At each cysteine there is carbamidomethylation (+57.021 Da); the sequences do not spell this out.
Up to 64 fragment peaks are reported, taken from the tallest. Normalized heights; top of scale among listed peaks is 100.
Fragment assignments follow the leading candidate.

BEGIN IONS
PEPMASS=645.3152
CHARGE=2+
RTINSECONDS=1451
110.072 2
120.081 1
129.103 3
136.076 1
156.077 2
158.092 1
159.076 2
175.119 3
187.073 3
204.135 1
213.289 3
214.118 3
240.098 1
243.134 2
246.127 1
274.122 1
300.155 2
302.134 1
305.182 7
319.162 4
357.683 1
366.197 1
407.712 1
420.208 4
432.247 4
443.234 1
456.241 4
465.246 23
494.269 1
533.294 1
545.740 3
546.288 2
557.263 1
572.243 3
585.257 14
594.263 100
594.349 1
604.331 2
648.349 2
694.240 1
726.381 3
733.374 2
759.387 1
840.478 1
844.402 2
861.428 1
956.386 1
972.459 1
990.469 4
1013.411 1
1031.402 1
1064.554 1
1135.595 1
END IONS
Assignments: none
Interpretation: unassigned
Observed mass: 1288.616 Da

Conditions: The sample originates from Danio rerio. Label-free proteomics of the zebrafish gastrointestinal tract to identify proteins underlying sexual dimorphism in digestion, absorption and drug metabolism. Conditions of this sample: material: gastrointestinal tract. Protein digestion was performed with trypsin. Instrument used: Q Exactive HF. Fragmentation used: HCD.